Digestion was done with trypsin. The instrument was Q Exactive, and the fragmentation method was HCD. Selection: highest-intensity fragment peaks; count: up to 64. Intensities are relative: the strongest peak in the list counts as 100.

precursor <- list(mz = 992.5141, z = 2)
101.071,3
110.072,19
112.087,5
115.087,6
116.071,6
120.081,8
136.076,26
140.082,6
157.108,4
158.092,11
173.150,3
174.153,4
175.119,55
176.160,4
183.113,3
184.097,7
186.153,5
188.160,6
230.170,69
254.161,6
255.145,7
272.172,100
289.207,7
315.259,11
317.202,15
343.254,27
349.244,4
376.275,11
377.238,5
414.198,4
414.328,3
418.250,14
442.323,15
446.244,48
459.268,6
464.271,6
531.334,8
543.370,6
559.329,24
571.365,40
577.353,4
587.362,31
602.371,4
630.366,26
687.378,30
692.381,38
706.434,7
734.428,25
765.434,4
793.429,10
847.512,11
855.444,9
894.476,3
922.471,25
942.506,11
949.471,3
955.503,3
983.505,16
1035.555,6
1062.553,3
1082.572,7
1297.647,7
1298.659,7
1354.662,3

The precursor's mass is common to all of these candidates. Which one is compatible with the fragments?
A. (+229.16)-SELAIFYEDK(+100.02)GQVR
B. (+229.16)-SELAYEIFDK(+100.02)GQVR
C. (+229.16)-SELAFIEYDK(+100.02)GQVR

(+229.16)-SELAYEIFDK(+100.02)GQVR, option B.

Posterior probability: 0.90
Peak assignments:
101.071,immonium Q
112.087,immonium R-NH3
120.081,immonium F
136.076,immonium Y
157.108,y1-H2O
158.092,y1-NH3
175.119,y1
230.170,intact tag
289.207,a1
317.202,b1
414.198,internal-K(+100.02)GQ
418.250,a2
446.244,b2
459.268,y4
531.334,a3
559.329,b3
602.371,a4
630.366,b4
687.378,y5
765.434,a5
793.429,b5
894.476,a6
922.471,b6
949.471,y7
983.505,precursor-H2O²⁺
1035.555,b7
1062.553,y8
1297.647,b9
1298.659,b9 13C
1354.662,y10